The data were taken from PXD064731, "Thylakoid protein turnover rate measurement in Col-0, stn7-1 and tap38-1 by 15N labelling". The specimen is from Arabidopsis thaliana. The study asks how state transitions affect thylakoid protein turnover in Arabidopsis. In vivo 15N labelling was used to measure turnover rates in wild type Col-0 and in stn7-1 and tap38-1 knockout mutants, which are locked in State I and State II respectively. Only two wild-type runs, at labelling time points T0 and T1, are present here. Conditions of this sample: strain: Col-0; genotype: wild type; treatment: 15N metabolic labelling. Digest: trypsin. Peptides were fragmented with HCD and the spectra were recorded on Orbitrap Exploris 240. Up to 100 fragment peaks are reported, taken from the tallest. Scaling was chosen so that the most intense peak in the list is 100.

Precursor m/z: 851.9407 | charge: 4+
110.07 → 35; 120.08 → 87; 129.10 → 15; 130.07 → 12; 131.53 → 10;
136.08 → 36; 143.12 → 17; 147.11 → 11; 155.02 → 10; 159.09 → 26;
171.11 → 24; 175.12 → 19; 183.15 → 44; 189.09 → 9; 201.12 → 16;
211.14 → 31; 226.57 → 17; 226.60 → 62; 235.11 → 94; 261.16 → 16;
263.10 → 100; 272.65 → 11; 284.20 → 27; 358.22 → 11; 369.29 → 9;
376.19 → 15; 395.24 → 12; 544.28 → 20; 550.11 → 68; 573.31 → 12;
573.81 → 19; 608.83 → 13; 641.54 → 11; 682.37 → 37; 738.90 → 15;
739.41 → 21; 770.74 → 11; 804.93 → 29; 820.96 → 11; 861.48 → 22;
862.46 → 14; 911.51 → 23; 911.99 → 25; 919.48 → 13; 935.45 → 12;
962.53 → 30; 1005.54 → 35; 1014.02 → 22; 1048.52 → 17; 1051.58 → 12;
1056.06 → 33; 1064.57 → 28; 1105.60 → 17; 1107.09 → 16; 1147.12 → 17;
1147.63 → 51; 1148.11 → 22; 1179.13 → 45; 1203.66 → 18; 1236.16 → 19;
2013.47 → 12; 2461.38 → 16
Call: DFIGSSTNLIM[+15.9949]VTSTTLMLFAGRFGLAPSANR (prob. 0.90)
Elemental formula: C150H242N40O46S2; Calculated mass: 3403.7268 Da; Intensity explained: 39%; Bond coverage: 14 of 31; Neutral mass: 3403.734 Da; Specificity: one end was not made by the enzyme; Residues whose order the peaks leave open: D1-F2, G4-L9, S14-T15, T16-M18, G22-A27, P28-N31
Fragment ions:
| m/z | ion |
|---|---|
| 120.08 | immonium F |
| 175.12 | y1+ |
| 235.11 | a2+ |
| 263.10 | b2+ |
| 272.65 | y5++ |
| 376.19 | b3+ |
| 544.28 | y5+ |
| 573.31 | y11++ |
| 608.83 | y12++ |
| 682.37 | y13++ |
| 738.90 | y14++ |
| 911.51 | y17++ |
| 935.45 | b9+ |
| 1005.54 | y19++ |
| 1048.52 | b10+ |
| 1056.06 | y20++ |
| 1105.60 | y21++ |
| 1179.13 | y22++ |